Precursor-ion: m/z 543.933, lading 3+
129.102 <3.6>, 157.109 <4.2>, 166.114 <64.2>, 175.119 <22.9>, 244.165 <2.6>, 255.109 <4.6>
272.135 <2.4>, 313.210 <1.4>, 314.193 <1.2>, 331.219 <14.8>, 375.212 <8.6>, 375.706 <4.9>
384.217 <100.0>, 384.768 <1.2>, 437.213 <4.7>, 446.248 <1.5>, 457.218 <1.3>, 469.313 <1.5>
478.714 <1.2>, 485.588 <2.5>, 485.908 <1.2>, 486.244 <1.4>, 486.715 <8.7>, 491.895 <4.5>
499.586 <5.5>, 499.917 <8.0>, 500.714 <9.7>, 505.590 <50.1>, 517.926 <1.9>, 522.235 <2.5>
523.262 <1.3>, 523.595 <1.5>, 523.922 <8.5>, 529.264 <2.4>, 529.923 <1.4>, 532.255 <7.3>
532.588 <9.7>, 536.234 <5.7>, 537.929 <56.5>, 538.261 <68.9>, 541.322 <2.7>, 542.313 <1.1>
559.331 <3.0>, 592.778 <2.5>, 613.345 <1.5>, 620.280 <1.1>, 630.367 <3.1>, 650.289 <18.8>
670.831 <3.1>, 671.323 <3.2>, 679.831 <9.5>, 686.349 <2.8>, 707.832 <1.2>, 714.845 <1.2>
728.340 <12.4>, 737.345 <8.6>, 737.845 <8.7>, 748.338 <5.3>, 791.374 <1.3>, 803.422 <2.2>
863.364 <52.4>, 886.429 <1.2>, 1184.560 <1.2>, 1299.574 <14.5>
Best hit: DRGQYQDHAIDRR (98%)
Elemental formula: C66H104N26O23
Cleavages seen: 11 of 12
Neutral mass: 1628.777 Da
Stretches of unproven order: G3-Q4
Fragment annotation: 175.12: y1, 331.22: y2, 166.11: y2^2, 446.25: y3, 559.33: y4, 630.37: y5, 384.22: y6^2, 679.83: y11^2, 505.59: y12^3, 272.14: b2, 457.22: b4, 620.28: b5, 748.34: b6, 863.36: b7, 500.71: b8^2, 536.23: b9^2, 592.78: b10^2, 1299.57: b11, 650.29: b11^2, 728.34: b12^2, 157.11: y1-18, 313.21: y2-18, 314.19: y2-17, 541.32: y4-18, 613.35: y5-17, 375.21: y6-18^2, 375.71: y6-17^2, 670.83: y11-18^2, 671.32: y11-17^2, 255.11: b2-17, 537.93: p-18^3, 538.26: p-17^3, 437.21: int(DHAI)

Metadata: The sample was obtained from Homo sapiens. Conditions of this sample: strain: U2OS; treatment: hydroxyurea; time: 2 h; extract: His10-SUMO-2 conjugate purification (denaturing). The proteins had been digested by trypsin. Fragmentation was done with HCD.